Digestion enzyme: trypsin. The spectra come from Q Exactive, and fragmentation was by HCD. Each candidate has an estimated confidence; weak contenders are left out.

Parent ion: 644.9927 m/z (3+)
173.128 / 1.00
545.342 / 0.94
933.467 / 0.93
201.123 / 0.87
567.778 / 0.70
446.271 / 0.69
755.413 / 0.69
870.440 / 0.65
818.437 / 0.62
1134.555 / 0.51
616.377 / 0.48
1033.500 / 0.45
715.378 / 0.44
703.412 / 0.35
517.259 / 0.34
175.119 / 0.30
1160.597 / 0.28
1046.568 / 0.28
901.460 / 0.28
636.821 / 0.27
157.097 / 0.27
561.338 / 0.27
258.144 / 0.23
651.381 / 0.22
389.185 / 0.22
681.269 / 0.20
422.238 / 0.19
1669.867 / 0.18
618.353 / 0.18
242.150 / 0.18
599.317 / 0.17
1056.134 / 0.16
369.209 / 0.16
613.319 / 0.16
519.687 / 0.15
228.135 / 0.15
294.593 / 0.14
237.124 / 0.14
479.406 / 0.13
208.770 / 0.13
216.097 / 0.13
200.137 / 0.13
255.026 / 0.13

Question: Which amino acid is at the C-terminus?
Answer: The residue is arginine (R).

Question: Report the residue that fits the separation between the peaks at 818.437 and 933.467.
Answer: The difference is 115.030, which corresponds to aspartate (D), residue mass 115.027.

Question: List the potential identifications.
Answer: TVVSNSGQNLDDSAVSALR
Probability correct: 99%

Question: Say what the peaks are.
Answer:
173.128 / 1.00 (a2)
545.342 / 0.94 (y5)
933.467 / 0.93 (y9)
201.123 / 0.87 (b2)
567.778 / 0.70 (unassigned)
446.271 / 0.69 (y4)
755.413 / 0.69 (unassigned)
870.440 / 0.65 (unassigned)
818.437 / 0.62 (y8)
1134.555 / 0.51 (unassigned)
616.377 / 0.48 (y6)
1033.500 / 0.45 (unassigned)
715.378 / 0.44 (unassigned)
703.412 / 0.35 (y7)
517.259 / 0.34 (unassigned)
175.119 / 0.30 (y1)
1160.597 / 0.28 (y11)
1046.568 / 0.28 (unassigned)
901.460 / 0.28 (unassigned)
636.821 / 0.27 (unassigned)
157.097 / 0.27 (unassigned)
561.338 / 0.27 (unassigned)
258.144 / 0.23 (int SAV)
651.381 / 0.22 (unassigned)
389.185 / 0.22 (unassigned)
681.269 / 0.20 (unassigned)
422.238 / 0.19 (unassigned)
1669.867 / 0.18 (unassigned)
618.353 / 0.18 (unassigned)
242.150 / 0.18 (unassigned)
599.317 / 0.17 (unassigned)
1056.134 / 0.16 (unassigned)
369.209 / 0.16 (b4-H2O)
613.319 / 0.16 (unassigned)
519.687 / 0.15 (unassigned)
228.135 / 0.15 (int NL)
294.593 / 0.14 (unassigned)
237.124 / 0.14 (unassigned)
479.406 / 0.13 (unassigned)
208.770 / 0.13 (unassigned)
216.097 / 0.13 (unassigned)
200.137 / 0.13 (unassigned)
255.026 / 0.13 (unassigned)

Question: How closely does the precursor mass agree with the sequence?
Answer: Calc. m/z 644.9922, error +0.7 ppm.

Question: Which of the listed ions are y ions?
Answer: y1, y4, y5, y6, y7, y8, y9 and y11.

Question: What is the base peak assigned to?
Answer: m/z 173.128 is assigned as a2, that is, the first 2 residues (TV), charge 1+, minus CO.